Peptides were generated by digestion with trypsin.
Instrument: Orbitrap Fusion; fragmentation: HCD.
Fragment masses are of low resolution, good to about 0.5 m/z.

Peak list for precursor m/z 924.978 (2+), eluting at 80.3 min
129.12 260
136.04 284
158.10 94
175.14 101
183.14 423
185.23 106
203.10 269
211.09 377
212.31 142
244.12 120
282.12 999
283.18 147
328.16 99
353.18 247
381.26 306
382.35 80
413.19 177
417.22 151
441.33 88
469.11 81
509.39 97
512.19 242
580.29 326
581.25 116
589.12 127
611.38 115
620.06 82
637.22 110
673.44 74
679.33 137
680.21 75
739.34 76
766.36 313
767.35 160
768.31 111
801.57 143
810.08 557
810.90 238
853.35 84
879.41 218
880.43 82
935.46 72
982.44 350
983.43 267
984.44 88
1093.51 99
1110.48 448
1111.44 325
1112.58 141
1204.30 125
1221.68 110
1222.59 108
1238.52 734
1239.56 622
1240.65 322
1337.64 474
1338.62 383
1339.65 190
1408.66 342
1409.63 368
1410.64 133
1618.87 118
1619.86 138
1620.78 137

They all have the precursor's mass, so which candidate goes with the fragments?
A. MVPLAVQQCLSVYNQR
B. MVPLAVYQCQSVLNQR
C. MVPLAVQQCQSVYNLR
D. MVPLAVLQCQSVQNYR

Pick A, MVPLAVQQCLSVYNQR. Counting the matched b and y ions gives 19 for A, 12 for B, 15 for C and 14 for D.

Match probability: 0.99
Explained peaks: y1 = 175.14, y3 = 417.22, y4 = 580.29, y5 = 679.33, y6 = 766.36, y7 = 879.41, y8 = 982.44, y9 = 1110.48, y10 = 1238.52, y10++ = 620.06, y11 = 1337.64, y12 = 1408.66, y14 = 1618.87, y14++ = 810.08, b3 = 328.16, b4 = 441.33, b5 = 512.19, b6 = 611.38, b7 = 739.34, y1-NH3 = 158.10, y9-NH3 = 1093.51, a2 = 203.10, a4 = 413.19, imm. Y = 136.04, y4 M+1 = 581.25, y5 M+1 = 680.21, y6 M+1 = 767.35, y7 M+1 = 880.43, y8 M+1 = 983.43, y9 M+1 = 1111.44, y10 M+1 = 1239.56, y11 M+1 = 1338.62, y12 M+1 = 1409.63, y14 M+1 = 1619.86